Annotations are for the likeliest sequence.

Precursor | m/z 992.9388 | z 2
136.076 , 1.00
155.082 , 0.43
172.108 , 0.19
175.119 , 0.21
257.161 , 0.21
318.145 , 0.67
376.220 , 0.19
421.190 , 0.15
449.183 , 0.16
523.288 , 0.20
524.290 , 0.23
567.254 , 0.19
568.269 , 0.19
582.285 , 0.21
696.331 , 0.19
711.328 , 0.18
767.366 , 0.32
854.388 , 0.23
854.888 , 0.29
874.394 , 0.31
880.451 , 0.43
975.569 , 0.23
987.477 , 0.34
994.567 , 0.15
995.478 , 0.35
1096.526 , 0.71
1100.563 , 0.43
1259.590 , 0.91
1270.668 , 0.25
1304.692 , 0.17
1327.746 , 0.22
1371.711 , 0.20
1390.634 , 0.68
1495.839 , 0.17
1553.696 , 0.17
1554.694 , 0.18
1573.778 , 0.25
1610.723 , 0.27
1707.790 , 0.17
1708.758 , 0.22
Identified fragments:
* 136.076 = Y immonium
* 155.082 = internal PG
* 175.119 = y1+
* 318.145 = internal GYP
* 449.183 = internal PGYM
* 568.269 = y4+
* 696.331 = y5+
* 767.366 = y6+
* 854.388 = y14++
* 854.888 = y14++ isotope
* 880.451 = y7+
* 995.478 = y8+
* 1096.526 = y9+
* 1259.590 = y10+
* 1390.634 = y11+
* 1553.696 = y12+
* 1554.694 = y12+ isotope
* 1610.723 = y13+
Putative peptide: GGYPGYMYTDLAQTYER (prob. 99%)
Molecular formula: C89H125N21O29S; Calculated monoisotopic mass: 1983.8673 Da; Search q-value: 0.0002; Observed mass: 1983.863 Da; Order taken from the database: G1-Y3, T14-E16

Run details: Sample details: organism: Metallosphaera javensis; material: whole cells; treatment: none (host monoculture). The protease here was trypsin. Instrument: Orbitrap Exploris 480 (fragmentation by HCD).